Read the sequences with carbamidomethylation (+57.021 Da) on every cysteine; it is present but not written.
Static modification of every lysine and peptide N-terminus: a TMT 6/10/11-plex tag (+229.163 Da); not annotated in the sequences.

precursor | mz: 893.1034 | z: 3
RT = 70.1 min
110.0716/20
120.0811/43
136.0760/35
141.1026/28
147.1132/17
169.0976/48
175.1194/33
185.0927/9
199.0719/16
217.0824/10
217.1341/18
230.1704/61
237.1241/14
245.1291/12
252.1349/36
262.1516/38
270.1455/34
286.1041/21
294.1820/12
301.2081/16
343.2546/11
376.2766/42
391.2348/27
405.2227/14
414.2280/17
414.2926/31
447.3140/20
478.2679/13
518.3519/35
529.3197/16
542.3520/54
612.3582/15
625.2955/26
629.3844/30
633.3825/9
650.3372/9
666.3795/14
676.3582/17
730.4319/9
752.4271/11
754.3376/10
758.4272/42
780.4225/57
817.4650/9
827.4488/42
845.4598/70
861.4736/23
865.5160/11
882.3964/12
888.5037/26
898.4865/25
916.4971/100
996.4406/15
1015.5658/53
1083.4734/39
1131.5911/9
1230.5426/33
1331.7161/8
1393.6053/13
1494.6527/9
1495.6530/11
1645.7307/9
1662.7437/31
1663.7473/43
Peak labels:
ion	m/z
y1	175.1194
y2	262.1516
y5	625.2955
y6	754.3376
y7	882.3964
y8	996.4406
y9	1083.4734
y10	1230.5426
y11	1393.6053
y12	1494.6527
y14	1662.7437
b1	301.2081
b2	414.2926
b3	542.3520
b4	629.3844
b5	758.4272
b6	845.4598
b7	916.4971
b8	1015.5658
y14-NH3	1645.7307
b4-NH3	612.3582
b6-H2O	827.4488
b7-H2O	898.4865
a5	730.4319
a6	817.4650
a7	888.5037
internal-PA-CO	141.1026
internal-PA	169.0976
internal-SE-H2O	199.0719
internal-SE	217.0824
internal-PAT-H2O	252.1349
internal-PAT	270.1455
immonium F	120.0811
immonium Y	136.0760
intact tag	230.1704
y12+i	1495.6530
y14+i	1663.7473
Leading candidate: ALQSESAVPATYFSNQESFESR (very high, 99%)
Modified residues: only the fixed ones
Calculated monoisotopic mass: 2676.2870 Da
Bond coverage: 18 of 21
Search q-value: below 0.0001

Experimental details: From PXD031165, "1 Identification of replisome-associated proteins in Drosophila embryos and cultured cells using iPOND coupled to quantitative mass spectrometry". Sample origin: Drosophila melanogaster. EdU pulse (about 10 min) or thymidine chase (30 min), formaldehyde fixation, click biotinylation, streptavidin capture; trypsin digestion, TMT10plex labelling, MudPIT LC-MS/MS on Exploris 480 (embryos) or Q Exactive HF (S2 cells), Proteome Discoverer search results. Experimental condition: extract: iPOND streptavidin pull-down of EdU-labelled nascent chromatin; multiplexed conditions: EdU pulse and thymidine chase replicates. Protease for the digest: trypsin. Fragmented using HCD.